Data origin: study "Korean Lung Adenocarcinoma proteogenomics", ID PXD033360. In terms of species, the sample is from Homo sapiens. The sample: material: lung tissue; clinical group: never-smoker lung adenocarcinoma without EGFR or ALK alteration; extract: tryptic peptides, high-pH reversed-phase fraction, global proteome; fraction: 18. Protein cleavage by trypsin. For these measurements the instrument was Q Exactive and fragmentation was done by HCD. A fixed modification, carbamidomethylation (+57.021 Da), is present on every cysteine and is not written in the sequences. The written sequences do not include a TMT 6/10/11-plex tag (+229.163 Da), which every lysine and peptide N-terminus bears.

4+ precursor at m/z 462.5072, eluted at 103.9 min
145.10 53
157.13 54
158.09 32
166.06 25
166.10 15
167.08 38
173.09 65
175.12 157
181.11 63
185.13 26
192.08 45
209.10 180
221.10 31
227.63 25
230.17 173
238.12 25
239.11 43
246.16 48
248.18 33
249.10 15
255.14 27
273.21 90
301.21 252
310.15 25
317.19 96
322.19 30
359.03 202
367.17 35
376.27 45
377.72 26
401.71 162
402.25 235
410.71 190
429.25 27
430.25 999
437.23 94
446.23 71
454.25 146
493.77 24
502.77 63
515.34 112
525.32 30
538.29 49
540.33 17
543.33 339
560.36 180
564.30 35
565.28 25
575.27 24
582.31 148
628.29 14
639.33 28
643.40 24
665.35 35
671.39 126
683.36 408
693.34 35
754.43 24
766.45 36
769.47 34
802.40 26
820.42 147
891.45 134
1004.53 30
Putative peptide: AELQTALAHTQHAAR
Match confidence: 99%
Calculated monoisotopic mass: 1846.0012 Da
Precursor mass error: -0.8 ppm
Share of listed intensity explained: 85%
Bonds covered: 14 of 14
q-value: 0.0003
Protein: Golgin subfamily A member 2 (GOLGA2, Q08379)
Residues: 231-245
Order not shown by the fragments: none
Matched peaks: y(1) = 175.12, y(2) = 246.16, y(3) = 317.19, y(4) = 454.25, y(4)²⁺ = 227.63, y(5) = 582.31, y(6) = 683.36, y(7) = 820.42, y(7)²⁺ = 410.71, y(8) = 891.45, y(8)²⁺ = 446.23, y(9) = 1004.53, y(9)²⁺ = 502.77, y(10)²⁺ = 538.29, b(1) = 301.21, b(2) = 430.25, b(3) = 543.33, b(4) = 671.39, y(1)-NH3 = 158.09, y(4)-NH3 = 437.23, y(5)-NH3 = 565.28, y(6)-H2O = 665.35, y(7)-H2O = 802.40, y(7)-H2O²⁺ = 401.71, y(9)-H2O²⁺ = 493.77, b(3)-H2O = 525.32, b(5)-H2O = 754.43, a(1) = 273.21, a(2) = 402.25, a(3) = 515.34, a(4) = 643.40, internal-TA-CO = 145.10, internal-AL-CO = 157.13, internal-TA = 173.09, internal-AH-CO = 181.11, internal-AL = 185.13, internal-AH = 209.10, internal-HT-H2O = 221.10, internal-HT = 239.11, internal-AHT = 310.15, internal-LAH = 322.19, internal-HTQ = 367.17, tag ion = 230.17